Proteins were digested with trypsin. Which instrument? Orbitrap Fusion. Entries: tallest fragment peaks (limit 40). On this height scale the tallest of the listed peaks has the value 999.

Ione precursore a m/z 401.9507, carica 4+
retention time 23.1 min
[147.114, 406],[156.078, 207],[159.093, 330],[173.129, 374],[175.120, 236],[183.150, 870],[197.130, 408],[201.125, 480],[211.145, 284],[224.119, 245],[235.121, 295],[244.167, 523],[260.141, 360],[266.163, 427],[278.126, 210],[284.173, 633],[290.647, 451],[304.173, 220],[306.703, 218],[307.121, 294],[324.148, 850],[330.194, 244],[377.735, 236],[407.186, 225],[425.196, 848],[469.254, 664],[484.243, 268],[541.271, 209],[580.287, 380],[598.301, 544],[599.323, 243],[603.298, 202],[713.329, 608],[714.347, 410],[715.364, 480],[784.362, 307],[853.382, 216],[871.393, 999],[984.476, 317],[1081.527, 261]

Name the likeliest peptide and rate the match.
VTWHPLSADEGQHK
Match confidence: secure, 99%
Close rivals: none in contention

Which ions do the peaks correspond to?
147.114,y1
159.093,imm(W)
173.129,a2
183.150,internal PL-CO
201.125,b2
211.145,internal PL
235.121,internal HP
266.163,y2-H2O
284.173,y2
290.647,y5-H2O++
324.148,internal WH
407.186,internal TWH-H2O
425.196,internal TWH
469.254,y4
484.243,internal PLSAD
541.271,y10++
580.287,y5-H2O
598.301,y5
603.298,b5-H2O
713.329,y6
784.362,y7
853.382,y8-H2O
871.393,y8
984.476,y9
1081.527,y10

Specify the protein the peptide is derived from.
Collagen alpha-1(XIV) chain (A0A480LFD9), residues 661 to 674; the same sequence is also encoded elsewhere (other genes: 31).

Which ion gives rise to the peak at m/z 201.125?
The signal at m/z 201.125 corresponds to b2, namely the first 2 residues (VT), charge 1+.

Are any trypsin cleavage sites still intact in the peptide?
It has none.